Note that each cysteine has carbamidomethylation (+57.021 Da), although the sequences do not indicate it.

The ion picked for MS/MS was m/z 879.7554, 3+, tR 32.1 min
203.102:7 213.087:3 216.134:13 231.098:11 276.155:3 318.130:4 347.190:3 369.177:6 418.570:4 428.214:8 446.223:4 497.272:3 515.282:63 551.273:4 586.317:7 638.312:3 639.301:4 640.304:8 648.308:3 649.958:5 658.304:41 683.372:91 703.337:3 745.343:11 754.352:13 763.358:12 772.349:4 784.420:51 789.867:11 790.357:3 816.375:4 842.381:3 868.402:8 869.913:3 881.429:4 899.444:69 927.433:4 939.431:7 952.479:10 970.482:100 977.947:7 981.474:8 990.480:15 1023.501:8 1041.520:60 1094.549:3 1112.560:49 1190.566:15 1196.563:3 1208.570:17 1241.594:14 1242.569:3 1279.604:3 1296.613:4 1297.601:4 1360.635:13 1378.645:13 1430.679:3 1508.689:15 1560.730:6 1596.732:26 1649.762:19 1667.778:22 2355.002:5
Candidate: TESKPDPPPTSASTEAAADTPAPAAEK
Posterior probability: 99%
Could also be: none
Modifications: none
Precursor mass error: -0.4 ppm
Share of listed intensity explained: 89%
Bond coverage: 17 of 26
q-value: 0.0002
Residues the ladder does not order: T1-E2, P5-D6, P7-A12, P23-A24, E26-K27
Fragment matches:
mz,ion
203.10,a2+
213.09,b2-H2O+
216.13,internal SK
231.10,b2+
276.16,y2+
318.13,b3+
347.19,y3+
369.18,b7-H2O++
428.21,b4-H2O+
446.22,b4+
497.27,y5-H2O+
515.28,y5+
586.32,y6+
639.30,b13-H2O++
648.31,b13++
658.30,b6+
683.37,y7+
754.35,b15-H2O++
763.36,b15++
784.42,y8+
789.87,b16-H2O++
790.36,b16-NH3++
869.91,b18++
881.43,y9-H2O+
899.44,y9+
927.43,b19++
952.48,y10-H2O+
970.48,y10+
977.95,b20++
981.47,y21-H2O++
990.48,y21++
1023.50,y11-H2O+
1041.52,y11+
1094.55,y12-H2O+
1112.56,y12+
1190.57,b12-H2O+
1208.57,b12+
1241.59,y13+
1378.65,b14-H2O+
1508.69,b15-NH3+
1596.73,b16+
1649.76,b17-H2O+
1667.78,b17+

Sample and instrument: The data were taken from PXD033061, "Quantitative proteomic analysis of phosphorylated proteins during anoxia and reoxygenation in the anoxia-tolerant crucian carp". The sample was sourced from Carassius carassius. Sample details: material: brain; extract: phosphopeptides (TiO2 enrichment). Digest: trypsin. Note that the instrument was Q Exactive.